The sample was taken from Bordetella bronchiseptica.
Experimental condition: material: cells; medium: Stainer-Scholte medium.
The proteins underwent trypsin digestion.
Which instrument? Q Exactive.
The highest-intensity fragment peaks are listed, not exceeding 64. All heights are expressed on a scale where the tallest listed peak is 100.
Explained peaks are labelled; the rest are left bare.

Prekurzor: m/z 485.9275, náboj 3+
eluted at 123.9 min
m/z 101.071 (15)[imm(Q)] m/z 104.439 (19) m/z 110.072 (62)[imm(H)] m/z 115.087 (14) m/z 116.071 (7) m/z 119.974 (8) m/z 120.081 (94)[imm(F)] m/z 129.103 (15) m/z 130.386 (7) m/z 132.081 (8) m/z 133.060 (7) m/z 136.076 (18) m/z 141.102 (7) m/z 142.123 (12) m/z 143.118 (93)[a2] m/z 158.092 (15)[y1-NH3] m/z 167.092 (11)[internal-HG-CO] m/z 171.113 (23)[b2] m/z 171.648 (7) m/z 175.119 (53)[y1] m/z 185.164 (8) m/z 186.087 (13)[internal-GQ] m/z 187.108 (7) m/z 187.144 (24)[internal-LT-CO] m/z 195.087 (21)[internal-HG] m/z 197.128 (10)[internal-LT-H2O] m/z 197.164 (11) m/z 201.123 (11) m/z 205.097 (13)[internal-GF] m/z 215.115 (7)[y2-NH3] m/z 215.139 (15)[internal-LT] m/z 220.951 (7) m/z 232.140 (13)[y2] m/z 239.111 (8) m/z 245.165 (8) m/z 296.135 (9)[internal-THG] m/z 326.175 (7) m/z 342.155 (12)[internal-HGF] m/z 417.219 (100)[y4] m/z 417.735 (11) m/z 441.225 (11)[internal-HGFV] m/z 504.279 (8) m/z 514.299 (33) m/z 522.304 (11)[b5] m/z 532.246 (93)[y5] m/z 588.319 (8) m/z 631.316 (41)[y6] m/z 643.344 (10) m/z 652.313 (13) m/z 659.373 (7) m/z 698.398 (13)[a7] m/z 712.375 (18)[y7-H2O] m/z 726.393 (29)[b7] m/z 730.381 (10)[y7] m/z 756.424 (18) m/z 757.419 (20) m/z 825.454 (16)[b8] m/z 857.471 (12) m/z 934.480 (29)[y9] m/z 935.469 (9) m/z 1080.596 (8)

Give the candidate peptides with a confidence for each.
GLLTHGFVVDGQGR
Confidence: 99%